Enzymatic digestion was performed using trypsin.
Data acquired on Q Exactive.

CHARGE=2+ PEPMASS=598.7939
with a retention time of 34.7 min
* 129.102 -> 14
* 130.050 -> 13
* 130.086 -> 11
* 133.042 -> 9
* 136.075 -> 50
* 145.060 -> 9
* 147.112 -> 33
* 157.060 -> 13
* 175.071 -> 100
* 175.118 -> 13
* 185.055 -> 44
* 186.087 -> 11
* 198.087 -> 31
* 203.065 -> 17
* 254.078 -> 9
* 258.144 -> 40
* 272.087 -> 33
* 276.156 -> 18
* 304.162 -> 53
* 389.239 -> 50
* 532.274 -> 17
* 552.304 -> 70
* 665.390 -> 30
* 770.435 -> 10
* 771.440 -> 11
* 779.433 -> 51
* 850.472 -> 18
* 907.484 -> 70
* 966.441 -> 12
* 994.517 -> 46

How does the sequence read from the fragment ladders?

With a charge of 2+, the precursor at m/z 598.7939 amounts to 1195.573 Da as a neutral molecule.

In the y series, reading runs from the C-terminus and begins at water plus a proton (19.018):
y1 147.112: +128.094 = K
y2 276.156: +129.044 = E
y3 389.239: +113.083 = L/I
y4 552.304: +163.065 = Y
y5 665.390: +113.086 = L/I
y6 779.433: +114.043 = N
y7 850.472: +71.039 = A
y8 907.484: +57.012 = G
y9 994.517: +87.033 = S
End of the y ladder to MH+: 202.06 = a mass that would fit A + M, or D + S

Combined: (202.06 Da)SGANLYLEK. These steps give only the mass of each gap. L = Leu or Ile.

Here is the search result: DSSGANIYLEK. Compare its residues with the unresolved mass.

202.06: DS, 202.059 by calculation
The peptide's calculated mass is 1195.572 Da.

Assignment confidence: secure, 99%
Fragment matches: 147.112 = y1, 276.156 = y2, 389.239 = y3, 552.304 = y4, 665.390 = y5, 779.433 = y6, 850.472 = y7, 907.484 = y8, 994.517 = y9, 203.065 = b2, 129.102 = y1-H2O, 130.086 = y1-NH3, 258.144 = y2-H2O, 532.274 = y10-H2O(2+), 185.055 = b2-H2O, 272.087 = b3-H2O, 175.071 = a2, 145.060 = int. SG, 186.087 = int. AN, 136.075 = Imm-Y